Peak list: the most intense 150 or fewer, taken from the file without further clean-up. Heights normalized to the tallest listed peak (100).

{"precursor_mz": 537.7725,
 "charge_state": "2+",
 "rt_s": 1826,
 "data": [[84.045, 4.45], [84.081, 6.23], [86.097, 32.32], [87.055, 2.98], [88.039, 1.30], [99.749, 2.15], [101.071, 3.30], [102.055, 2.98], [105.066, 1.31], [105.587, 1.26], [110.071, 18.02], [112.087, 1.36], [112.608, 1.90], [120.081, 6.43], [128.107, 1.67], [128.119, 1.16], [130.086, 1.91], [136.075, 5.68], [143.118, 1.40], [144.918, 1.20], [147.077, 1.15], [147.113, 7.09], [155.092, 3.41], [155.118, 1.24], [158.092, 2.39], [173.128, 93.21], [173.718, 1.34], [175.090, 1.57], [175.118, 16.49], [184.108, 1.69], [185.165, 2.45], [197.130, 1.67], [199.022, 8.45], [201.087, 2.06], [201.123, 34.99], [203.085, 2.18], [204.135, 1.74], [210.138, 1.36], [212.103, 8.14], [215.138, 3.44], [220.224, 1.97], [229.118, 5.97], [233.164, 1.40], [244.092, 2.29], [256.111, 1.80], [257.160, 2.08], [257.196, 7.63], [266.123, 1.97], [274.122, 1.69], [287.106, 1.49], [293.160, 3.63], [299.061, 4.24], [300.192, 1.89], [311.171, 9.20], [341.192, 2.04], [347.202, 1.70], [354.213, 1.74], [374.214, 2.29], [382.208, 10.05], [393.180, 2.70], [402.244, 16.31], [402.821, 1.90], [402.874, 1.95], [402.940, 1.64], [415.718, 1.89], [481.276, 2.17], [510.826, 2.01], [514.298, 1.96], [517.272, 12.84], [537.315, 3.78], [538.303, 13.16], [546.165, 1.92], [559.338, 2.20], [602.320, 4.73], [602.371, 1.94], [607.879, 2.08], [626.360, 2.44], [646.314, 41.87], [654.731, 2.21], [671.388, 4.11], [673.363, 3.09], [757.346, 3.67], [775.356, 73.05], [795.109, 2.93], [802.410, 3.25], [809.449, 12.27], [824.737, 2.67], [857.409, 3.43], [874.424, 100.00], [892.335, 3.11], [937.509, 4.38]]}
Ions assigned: y1+ +R (175.118), y3+ +QV (402.244), y4+ +D (517.272), y5+ +E (646.314), y6+ +E (775.356), y7+ +V (874.424), b2+ +SI (201.123), b3+ +V (300.192), y1-NH3+ (158.092), y2-NH3+ (257.160), y6-H2O+ (757.346), a2+ (173.128), int. VE (229.118), int. DQ (244.092), E-H2O immonium (84.045), L/I immonium (86.097), D immonium (88.039), Q immonium (101.071), E immonium (102.055), R-NH3 immonium (112.087)
Interpretation: SIVEEDQVR - 0.99
Molecular formula: C44H75N13O18
Precursor error: -4.5 ppm
Bonds covered: 6 of 8
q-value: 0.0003
Protein match: VHS-domain-containing protein (A0A5K4FER3)
Protein positions: 199-207
Species: Schistosoma mansoni
Residues the ladder does not order: S1-I2, Q7-V8

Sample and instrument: Sample origin: Schistosoma mansoni. The proteins underwent trypsin digestion. Measurements were performed with Q Exactive HF as the instrument.